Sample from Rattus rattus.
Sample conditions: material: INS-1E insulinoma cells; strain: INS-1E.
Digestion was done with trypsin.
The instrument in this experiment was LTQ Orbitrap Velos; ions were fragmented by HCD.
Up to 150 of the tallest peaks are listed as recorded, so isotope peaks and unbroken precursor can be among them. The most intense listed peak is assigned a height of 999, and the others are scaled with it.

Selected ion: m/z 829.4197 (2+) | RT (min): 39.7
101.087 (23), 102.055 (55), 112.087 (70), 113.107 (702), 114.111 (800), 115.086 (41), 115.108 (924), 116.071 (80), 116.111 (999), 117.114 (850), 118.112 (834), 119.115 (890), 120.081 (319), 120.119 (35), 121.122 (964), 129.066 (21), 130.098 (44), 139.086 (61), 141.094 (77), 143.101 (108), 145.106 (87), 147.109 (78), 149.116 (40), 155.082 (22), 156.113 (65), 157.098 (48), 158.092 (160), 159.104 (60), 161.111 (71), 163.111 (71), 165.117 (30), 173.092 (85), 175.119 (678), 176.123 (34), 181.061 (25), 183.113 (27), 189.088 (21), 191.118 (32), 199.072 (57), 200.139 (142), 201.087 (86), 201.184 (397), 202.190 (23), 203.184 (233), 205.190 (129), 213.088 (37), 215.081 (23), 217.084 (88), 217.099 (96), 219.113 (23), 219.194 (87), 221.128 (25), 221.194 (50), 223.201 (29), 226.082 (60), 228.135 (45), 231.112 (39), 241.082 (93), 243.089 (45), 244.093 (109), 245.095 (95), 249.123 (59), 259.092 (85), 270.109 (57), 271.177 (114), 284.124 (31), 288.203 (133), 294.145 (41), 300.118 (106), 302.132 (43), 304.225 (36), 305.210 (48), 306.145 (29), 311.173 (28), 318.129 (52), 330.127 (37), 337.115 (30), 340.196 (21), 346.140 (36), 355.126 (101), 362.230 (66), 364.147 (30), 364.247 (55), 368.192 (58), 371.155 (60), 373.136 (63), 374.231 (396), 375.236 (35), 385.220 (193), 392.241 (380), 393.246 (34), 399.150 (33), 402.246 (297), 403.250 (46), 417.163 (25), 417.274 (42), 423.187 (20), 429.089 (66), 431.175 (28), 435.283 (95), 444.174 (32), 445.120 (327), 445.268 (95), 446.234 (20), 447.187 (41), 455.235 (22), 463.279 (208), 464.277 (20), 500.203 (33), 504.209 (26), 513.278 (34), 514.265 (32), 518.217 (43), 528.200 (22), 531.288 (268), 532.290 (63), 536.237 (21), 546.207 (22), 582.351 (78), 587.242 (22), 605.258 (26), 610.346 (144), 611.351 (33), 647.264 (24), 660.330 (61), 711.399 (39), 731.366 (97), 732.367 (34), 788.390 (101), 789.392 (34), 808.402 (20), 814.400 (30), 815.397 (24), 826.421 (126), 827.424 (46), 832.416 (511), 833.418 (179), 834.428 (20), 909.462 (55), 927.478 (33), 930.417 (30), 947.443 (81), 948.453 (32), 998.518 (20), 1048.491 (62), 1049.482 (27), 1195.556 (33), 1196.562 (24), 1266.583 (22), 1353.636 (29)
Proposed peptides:
1) (+304.21)-SAFTDTAEENIR (confident)
Mods: an iTRAQ 8-plex tag on the N-terminus | Elemental formula: C63[13C]7H112N19[15N]O26 | Mass error: -0.8 ppm | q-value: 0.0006 | Order taken from the database: none
Annotation: tag reporter at 116.111; tag reporter at 121.122; tag reporter at 115.108; tag reporter at 119.115; tag reporter at 117.114; tag reporter at 118.112; tag reporter at 114.111; tag reporter at 113.107; y1 at 175.119; y7 at 832.416; b1 at 392.241; y3 at 402.246; y4 at 531.288; b2 at 463.279; y3-NH3 at 385.220; y7 M+1 at 833.418; y1-NH3 at 158.092; b3 at 610.346; internal NI-CO at 200.139; y2 at 288.203; b5 at 826.421; y2-NH3 at 271.177; internal EN at 244.093; internal TDT-H2O at 300.118; internal EEN-H2O at 355.126; y6 at 731.366; a2 at 435.283; b2-H2O at 445.268; internal EE-H2O at 241.082; internal TD at 217.084; internal AE at 201.087; internal TA at 173.092; internal EE at 259.092; y8 at 947.443; a3 at 582.351; immonium R-NH3 at 112.087; internal EEN at 373.136; y4 M+1 at 532.290; y9 at 1048.491; y5 at 660.330; internal EN-H2O at 226.082; internal FT at 249.123; internal TD-H2O at 199.072; b6-H2O at 909.462; immonium E at 102.055; a1 at 364.247; internal TDT at 318.129; whole tag at 305.210; y3 M+1 at 403.250; b5 M+1 at 827.424; internal NI at 228.135; internal TAE at 302.132; b4 at 711.399; internal FT-H2O at 231.112; internal AEE at 330.127; internal FTD-H2O at 346.140; tag reporter at 120.119; y4-H2O at 513.278; b1 M+1 at 393.246; y6 M+1 at 732.367; y1 M+1 at 176.123; y10 at 1195.556; b6 at 927.478; b3 M+1 at 611.351; internal AEEN at 444.174; y4-NH3 at 514.265; internal AF-CO at 191.118; y8 M+1 at 948.453; internal TAE-H2O at 284.124; y7-H2O at 814.400; internal FTD at 364.147; y8-NH3 at 930.417; internal TAEE at 431.175; y9 M+1 at 1049.482; internal DTAE at 417.163; internal FT-CO at 221.128; y10 M+1 at 1196.562; y7-H2O M+1 at 815.397; internal AF at 219.113; internal TA-H2O at 155.082; y11 at 1266.583; internal TD-CO at 189.088; y7 M+2 at 834.428; b2 M+1 at 464.277; b7 at 998.518